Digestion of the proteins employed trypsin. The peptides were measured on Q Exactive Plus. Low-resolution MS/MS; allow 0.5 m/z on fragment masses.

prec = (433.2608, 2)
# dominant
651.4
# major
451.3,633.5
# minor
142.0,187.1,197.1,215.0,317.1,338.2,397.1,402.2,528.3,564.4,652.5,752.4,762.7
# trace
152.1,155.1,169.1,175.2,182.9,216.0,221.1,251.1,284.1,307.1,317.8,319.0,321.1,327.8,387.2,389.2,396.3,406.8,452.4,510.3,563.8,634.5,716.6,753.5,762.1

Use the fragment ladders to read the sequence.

Precursor record: m/z 433.2608 | charge 2+ | neutral mass 864.507 Da.

y ions read from the C-terminal end; the starting point is water plus a proton (19.018):
y1 175.2: +156.2 = R
y2 338.2: +163.0 = Y
y3 451.3: +113.1 = L/I
y4 564.4: +113.1 = L/I
y5 651.4: +87.0 = S
y6 752.4: +101.0 = T
What is left from the last y ion to MH+: 113.1 = L/I

The b series goes from the N-terminus, and its starting value is a proton (1.007):
b2 215.0: +214.0 = tentatively D + V, or L/I + T, order unknown
b(n) 528.3: +313.3 = an open gap
Beyond the last b ion, up to the whole peptide (MH+, less water): 319.2 = tentatively R + Y, order unknown

The peptide comes out as ITSILYR, calculated mass 864.507 Da. These steps cannot tell L from I.

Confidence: 0.99
Identified fragments: 175.2 y1 | 187.1 a2 | 197.1 b2-H2O | 215.0 b2 | 284.1 b3-H2O | 317.1 y5-H2O++ | 338.2 y2 | 387.2 a4 | 451.3 y3 | 452.4 y3 13C | 510.3 b5-H2O | 528.3 b5 | 564.4 y4 | 651.4 y5 | 652.5 y5 13C | 752.4 y6 | 753.5 y6 13C